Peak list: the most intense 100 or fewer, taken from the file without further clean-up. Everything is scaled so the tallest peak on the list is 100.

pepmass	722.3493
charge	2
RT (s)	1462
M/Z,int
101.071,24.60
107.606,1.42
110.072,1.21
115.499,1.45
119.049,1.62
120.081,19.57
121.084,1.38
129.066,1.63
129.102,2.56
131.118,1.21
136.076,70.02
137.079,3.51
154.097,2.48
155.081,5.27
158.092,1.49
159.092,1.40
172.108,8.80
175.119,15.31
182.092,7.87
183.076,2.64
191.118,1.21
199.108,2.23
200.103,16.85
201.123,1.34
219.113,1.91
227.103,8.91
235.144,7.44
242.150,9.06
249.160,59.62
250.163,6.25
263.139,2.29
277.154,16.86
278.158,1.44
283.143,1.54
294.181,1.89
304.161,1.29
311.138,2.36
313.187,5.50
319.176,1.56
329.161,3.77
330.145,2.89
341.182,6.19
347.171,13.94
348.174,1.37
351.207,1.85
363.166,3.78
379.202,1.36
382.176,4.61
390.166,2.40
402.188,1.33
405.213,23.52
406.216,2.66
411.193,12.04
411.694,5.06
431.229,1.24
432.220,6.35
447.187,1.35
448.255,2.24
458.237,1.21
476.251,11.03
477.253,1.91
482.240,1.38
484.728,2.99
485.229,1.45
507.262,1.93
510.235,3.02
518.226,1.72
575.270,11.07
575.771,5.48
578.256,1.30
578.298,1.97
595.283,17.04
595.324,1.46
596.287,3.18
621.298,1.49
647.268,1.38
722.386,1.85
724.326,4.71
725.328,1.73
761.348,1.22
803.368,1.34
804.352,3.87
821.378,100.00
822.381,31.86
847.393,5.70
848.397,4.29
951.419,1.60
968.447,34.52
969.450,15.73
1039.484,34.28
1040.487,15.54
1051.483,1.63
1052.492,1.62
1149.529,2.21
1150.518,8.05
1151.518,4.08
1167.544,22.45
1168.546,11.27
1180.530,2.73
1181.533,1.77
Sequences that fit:
* YIQAFPEYGAER	0.99
Chemical formula: C67H94N16O20; Precursor error: +0.7 ppm; Share of listed intensity explained: 87%; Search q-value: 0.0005; Protein: Pyruvate/ketoisovalerate oxidoreductases common subunit gamma (COPRO5265_1199, B5Y9R0); Residues: 34-45
Labelled peaks: y1 +R 175.119; y2 +E 304.161; y4 +GA 432.220; y5 +Y 595.283; y6 +E 724.326; y7 +P 821.378; y7²⁺ 411.193; y8 +F 968.447; y8²⁺ 484.728; y9 +A 1039.484; y10 +Q 1167.544; b2 +YI 277.154; b3 +Q 405.213; b4 +A 476.251; y1-NH3 158.092; y5-NH3 578.256; y7-H2O 803.368; y7-NH3 804.352; y7-H2O²⁺ 402.188; y8-NH3 951.419; y10-H2O 1149.529; y10-NH3 1150.518; y10-H2O²⁺ 575.270; b4-H2O 458.237; b9-H2O 1051.483; a2 249.160; a4 448.255; internal GA 129.066; internal QA-CO 172.108; internal AF-CO 191.118; internal PE-CO 199.108; internal QA 200.103; internal AF 219.113; internal PE 227.103; internal IQ 242.150; internal IQA 313.187; internal QAF 347.171; internal PEY 390.166; internal PEYG 447.187; internal PEYGA 518.226; internal PEYGAE 647.268; Imm-Q 101.071; Imm-F 120.081; Imm-Y 136.076; Imm-F iso1 121.084; Imm-Y iso1 137.079; a2 iso1 250.163; b2 iso1 278.158; internal QAF iso1 348.174; b3 iso1 406.216; y7²⁺ iso1 411.694; b4 iso1 477.253; y8²⁺ iso1 485.229; y10-H2O²⁺ iso1 575.771; y5 iso1 596.287; y6 iso1 725.328; y7 iso1 822.381; y8 iso1 969.450; y9 iso1 1040.487; b9-H2O iso1 1052.492; y10-NH3 iso1 1151.518; y10 iso1 1168.546

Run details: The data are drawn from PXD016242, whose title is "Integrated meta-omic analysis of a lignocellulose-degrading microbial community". Sample conditions: organism: SEM1b microbial consortium (Ruminiclostridium thermocellum, Coprothermobacter proteolyticus, Methanothermobacter thermautotrophicus and others); material: cells from culture; medium: spruce cellulose medium; time: 13 h. Digestion: trypsin. MS/MS on Q Exactive, fragmentation by HCD.